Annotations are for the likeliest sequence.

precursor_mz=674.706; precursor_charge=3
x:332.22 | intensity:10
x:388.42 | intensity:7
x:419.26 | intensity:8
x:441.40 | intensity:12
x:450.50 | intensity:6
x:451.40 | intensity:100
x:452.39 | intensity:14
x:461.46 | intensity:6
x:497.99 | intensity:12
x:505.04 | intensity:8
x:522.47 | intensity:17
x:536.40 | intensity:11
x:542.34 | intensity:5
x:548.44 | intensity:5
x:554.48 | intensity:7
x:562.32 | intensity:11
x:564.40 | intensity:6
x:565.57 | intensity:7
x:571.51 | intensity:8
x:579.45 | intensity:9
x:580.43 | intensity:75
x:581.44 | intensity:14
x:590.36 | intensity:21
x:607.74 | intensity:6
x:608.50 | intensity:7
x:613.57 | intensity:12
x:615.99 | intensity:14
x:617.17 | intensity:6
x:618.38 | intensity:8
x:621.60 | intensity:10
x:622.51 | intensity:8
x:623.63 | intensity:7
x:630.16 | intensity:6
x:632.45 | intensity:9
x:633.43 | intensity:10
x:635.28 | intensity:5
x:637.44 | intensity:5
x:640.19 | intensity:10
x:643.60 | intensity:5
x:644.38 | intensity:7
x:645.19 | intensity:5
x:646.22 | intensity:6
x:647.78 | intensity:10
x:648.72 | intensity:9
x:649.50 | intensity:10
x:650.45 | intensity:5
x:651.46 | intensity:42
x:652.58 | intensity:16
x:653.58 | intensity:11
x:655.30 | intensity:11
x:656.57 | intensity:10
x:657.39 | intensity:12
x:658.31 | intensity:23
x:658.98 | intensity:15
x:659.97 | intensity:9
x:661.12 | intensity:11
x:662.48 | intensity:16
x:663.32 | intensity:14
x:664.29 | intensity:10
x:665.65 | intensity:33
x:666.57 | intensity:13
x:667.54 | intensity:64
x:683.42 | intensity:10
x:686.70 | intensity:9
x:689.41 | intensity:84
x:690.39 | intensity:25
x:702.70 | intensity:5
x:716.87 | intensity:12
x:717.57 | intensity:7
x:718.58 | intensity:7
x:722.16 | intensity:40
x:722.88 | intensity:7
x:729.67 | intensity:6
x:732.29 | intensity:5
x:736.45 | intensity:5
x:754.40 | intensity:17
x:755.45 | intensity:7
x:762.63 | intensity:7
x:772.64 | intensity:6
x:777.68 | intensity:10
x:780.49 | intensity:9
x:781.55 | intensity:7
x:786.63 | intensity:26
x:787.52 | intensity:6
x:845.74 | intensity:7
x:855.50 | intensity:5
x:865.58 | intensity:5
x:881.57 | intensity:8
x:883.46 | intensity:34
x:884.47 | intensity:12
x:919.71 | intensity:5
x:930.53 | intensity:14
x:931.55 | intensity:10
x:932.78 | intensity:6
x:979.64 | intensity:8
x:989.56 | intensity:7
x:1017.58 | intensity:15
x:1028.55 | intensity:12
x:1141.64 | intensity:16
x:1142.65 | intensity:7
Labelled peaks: y1 = 451.40, y2 = 580.43, y3 = 651.46, y4 = 780.49, y5 = 881.57, y5++ = 441.40, y6++ = 497.99, y7++ = 554.48, y9++ = 667.54, y13++ = 919.71, b3 = 332.22, b5 = 590.36, b6 = 689.41, b9 = 1028.55, b10 = 1141.64, b10++ = 571.51, b12++ = 686.70, b13++ = 722.16, b14++ = 786.63, y3-H2O = 633.43, y1 iso1 = 452.39, y2 iso1 = 581.44, y3 iso1 = 652.58, b6 iso1 = 690.39, b10 iso1 = 1142.65
Best match: ALFEEVPELLTEAEK(+304.21)
Probability: 0.99
Other possibilities: -
PTMs: a TMTpro tag on K15; Intensity explained: 47%; Bonds covered: 11 of 14; From protein: Bifunctional purine biosynthesis protein ATIC (Atic, O35567); Measured neutral mass: 2021.096 Da

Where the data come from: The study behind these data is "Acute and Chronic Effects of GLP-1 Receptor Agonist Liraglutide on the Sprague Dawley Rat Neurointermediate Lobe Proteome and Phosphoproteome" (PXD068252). The sample was obtained from Rattus norvegicus. Recorded for this sample: material: neurointermediate lobe of pituitary; strain: Sprague Dawley; fraction: 12. Enzymatic digestion was performed using trypsin. Mass spectrometer Orbitrap Fusion Lumos, fragmentation CID. Low-resolution MS/MS; allow 0.5 m/z on fragment masses.